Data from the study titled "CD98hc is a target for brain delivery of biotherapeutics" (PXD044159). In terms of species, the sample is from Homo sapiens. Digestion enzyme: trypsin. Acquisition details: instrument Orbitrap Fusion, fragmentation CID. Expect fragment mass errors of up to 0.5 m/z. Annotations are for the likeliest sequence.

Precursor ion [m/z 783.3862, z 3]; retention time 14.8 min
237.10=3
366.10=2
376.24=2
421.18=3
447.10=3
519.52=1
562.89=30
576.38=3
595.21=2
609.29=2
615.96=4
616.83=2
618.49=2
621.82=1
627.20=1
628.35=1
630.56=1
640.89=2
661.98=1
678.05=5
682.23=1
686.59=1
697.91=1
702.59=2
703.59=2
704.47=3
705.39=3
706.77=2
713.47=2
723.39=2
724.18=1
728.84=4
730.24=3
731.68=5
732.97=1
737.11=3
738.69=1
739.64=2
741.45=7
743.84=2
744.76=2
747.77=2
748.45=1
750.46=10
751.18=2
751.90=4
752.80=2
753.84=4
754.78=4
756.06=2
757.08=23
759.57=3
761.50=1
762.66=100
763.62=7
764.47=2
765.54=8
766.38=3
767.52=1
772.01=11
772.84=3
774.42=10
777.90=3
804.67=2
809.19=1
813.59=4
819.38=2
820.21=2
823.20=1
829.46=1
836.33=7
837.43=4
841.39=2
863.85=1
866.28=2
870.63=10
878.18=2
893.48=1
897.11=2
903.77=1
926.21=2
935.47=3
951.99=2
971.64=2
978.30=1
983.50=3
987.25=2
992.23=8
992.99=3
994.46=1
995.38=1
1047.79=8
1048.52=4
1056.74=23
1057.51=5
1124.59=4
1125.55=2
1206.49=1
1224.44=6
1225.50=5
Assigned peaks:
* 237.10 = b2
* 562.89 = y8++
* 576.38 = y3
* 609.29 = b5
* 678.05 = y10++
* 704.47 = y4
* 750.46 = y18+++
* 757.08 = y12++
* 813.59 = y13++
* 819.38 = b7-NH3
* 836.33 = b7
* 837.43 = b7 isotope
* 870.63 = y14++
* 992.23 = y16++
* 1047.79 = y17-H2O++
* 1056.74 = y17++
* 1124.59 = y8
* 1125.55 = y8 isotope
* 1224.44 = b11
* 1225.50 = b11 isotope
Putative peptide: VHENENIGTTEPGEHQEAK[+229.1629] 99%
PTMs: a TMT 6/10/11-plex tag on K19
Chemical formula: C95[13C]4H155N28[15N]O37
Precursor mass error: +5.3 ppm
Backbone bonds with an ion: 10 of 18
Protein: SPARC-like protein 1 (SPARCL1, Q14515)
Residues: 390-408
Residues whose order the peaks leave open: N4-E5, G8-T9, T10-E11, P12-H15, E17-K19